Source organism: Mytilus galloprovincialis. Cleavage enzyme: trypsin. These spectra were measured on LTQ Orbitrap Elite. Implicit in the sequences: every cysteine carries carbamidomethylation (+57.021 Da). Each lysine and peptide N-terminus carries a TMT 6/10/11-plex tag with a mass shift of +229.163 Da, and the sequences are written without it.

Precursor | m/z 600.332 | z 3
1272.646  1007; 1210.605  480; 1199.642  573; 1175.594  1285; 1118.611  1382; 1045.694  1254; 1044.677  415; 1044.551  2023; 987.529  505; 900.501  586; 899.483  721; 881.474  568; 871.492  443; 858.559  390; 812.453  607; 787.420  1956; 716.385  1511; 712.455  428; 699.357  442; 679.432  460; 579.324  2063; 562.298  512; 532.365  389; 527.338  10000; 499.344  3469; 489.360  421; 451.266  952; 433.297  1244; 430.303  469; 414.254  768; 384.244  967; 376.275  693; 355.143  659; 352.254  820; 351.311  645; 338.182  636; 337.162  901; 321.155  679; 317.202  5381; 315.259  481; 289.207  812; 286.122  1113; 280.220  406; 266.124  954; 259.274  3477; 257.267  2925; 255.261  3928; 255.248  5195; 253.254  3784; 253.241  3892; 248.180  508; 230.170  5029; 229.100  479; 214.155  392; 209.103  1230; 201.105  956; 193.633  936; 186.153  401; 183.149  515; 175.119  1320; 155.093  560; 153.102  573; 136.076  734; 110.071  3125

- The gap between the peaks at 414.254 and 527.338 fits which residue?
  It works out to 113.084, which fits leucine or isoleucine (L/I) (residue mass 113.084).

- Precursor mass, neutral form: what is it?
  Evaluating 3 × (m/z − 1.00728) gives 1797.974 Da.

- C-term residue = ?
  Arginine [R].

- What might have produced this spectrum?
  #1 SPIPMGSLAHQIYR (confidence 99%)

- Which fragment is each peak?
  y1 175.12 | y2 338.18 | y3 451.27 | y4 579.32 | y5 716.39 | y6 787.42 | y7 900.50 | y8 987.53 | y9 1044.55 | y10 1175.59 | y11 1272.65 | b1 317.20 | b2 414.25 | b3 527.34 | b6 812.45 | b7 899.48 | y2-NH3 321.16 | y4-NH3 562.30 | y5-NH3 699.36 | b7-H2O 881.47 | a1 289.21 | a3 499.34 | a7 871.49 | int(PM-CO) 201.11 | int(AH) 209.10 | int(PM) 229.10 | int(HQ) 266.12 | int(PMG) 286.12 | int(AHQ) 337.16 | immonium H 110.07 | immonium Y 136.08 | intact tag 230.17

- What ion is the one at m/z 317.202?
  m/z 317.202 corresponds to b1, i.e. the first residue (S), charge 1+.

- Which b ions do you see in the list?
  b1, b2, b3, b6 and b7.